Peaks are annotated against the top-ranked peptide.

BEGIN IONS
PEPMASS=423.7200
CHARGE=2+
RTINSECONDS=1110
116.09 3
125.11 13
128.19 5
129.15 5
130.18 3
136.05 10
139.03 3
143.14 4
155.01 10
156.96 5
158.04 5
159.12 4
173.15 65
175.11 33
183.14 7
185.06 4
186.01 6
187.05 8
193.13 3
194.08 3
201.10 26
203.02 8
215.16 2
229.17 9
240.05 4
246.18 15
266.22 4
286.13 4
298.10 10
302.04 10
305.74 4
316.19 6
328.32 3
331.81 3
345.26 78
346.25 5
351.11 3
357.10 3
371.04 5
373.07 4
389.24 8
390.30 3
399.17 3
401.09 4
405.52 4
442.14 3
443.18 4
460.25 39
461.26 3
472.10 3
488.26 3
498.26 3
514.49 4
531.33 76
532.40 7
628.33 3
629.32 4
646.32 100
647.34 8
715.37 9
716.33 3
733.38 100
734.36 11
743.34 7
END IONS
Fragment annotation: 175.11 = y1 +R | 246.18 = y2 +A | 345.26 = y3 +V | 460.25 = y4 +D | 531.33 = y5 +A | 646.32 = y6 +D | 733.38 = y7 +S | 201.10 = b2 +LS | 316.19 = b3 +D | 229.17 = y2-NH3 | 628.33 = y6-H2O | 629.32 = y6-NH3 | 715.37 = y7-H2O | 183.14 = b2-H2O | 298.10 = b3-H2O | 173.15 = a2 | 461.26 = y4 isotope | 532.40 = y5 isotope | 647.34 = y6 isotope | 734.36 = y7 isotope
Interpretation: LSDADVAR (99%)
Mods: none; Elemental formula: C34H59N11O14; Precursor mass error: +1.4 ppm; Share of listed intensity explained: 75%; Cleavages seen: 7 of 7; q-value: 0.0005; Precursor neutral mass: 845.425 Da; Order not shown by the fragments: none

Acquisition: Organisms in this study: Rhizobium sp. Leaf68 and Sphingomonas sp. Leaf257. Digestion enzyme: trypsin. Mass spectrometer: Orbitrap Fusion. Fragmentation method: HCD. Low-resolution MS/MS; allow 0.5 m/z on fragment masses.